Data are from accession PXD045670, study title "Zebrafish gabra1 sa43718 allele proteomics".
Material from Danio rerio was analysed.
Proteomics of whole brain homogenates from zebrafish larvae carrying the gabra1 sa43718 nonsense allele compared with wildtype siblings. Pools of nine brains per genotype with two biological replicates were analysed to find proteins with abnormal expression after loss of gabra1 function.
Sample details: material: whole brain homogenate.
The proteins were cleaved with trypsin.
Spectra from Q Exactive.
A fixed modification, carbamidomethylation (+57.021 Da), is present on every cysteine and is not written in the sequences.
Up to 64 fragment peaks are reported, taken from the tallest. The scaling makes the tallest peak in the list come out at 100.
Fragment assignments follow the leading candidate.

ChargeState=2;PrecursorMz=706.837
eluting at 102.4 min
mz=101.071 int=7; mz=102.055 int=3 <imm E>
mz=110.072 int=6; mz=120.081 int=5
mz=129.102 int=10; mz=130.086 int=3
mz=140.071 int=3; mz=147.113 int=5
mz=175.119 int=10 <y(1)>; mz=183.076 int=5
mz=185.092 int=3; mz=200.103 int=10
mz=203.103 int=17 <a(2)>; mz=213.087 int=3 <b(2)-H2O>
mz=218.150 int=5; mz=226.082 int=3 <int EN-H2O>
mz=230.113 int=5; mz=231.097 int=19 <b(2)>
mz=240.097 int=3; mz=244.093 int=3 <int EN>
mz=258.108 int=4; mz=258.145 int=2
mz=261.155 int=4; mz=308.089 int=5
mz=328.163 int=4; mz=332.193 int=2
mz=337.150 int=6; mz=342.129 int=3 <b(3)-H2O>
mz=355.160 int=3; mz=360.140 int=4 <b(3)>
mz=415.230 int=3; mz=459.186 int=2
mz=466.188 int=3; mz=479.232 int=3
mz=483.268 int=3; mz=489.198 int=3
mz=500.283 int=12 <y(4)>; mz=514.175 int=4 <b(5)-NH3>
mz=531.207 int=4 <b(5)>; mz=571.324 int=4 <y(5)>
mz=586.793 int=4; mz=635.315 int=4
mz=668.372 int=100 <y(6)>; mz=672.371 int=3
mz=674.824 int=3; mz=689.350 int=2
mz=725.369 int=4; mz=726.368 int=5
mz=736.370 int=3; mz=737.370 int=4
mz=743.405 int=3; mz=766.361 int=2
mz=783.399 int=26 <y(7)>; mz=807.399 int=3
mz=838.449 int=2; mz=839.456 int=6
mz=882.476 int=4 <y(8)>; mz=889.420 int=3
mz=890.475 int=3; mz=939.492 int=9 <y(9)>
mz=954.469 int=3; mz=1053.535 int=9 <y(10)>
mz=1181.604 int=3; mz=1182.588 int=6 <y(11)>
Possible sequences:
1. TEENGVDPAPVER, confident
Bonds covered: 9 of 12
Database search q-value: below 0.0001
Taxon: Danio rerio
Observed mass: 1411.659 Da
Probably co-isolated: AQQEFATGVM[+15.9949]ANK (2+, m/z 705.84): y(1) = 147.11, b(2) = 200.10, y(2) = 261.16, b(3) = 328.16, y(3) = 332.19, y(4) = 479.23, y(6) = 635.32, y(7) = 736.37, y(8) = 807.40, y(9) = 954.47